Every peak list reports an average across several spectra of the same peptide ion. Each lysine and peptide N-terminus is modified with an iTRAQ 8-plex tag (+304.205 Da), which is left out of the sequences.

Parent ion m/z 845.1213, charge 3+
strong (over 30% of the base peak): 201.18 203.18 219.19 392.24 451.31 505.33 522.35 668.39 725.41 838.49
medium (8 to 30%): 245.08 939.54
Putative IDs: {"SIYGLTTDEAVVAEEEAK": "fairly confident"}
Formula: C97[13C]14H181N25[15N]2O39 | Explained intensity: 79% | Protein match: Glutathione S-transferase F2 (GSTF2, P46422) | Location: 126-143 | Organism: Arabidopsis thaliana | Order not shown by the fragments: T7-E16
Annotation:
* 245.08 = int. DE
* 392.24 = b1
* 451.31 = y1
* 505.33 = b2
* 522.35 = y2
* 668.39 = b3
* 725.41 = b4
* 838.49 = b5
* 939.54 = b6

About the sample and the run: In terms of species, the sample is from Arabidopsis thaliana. Fragmentation method: HCD.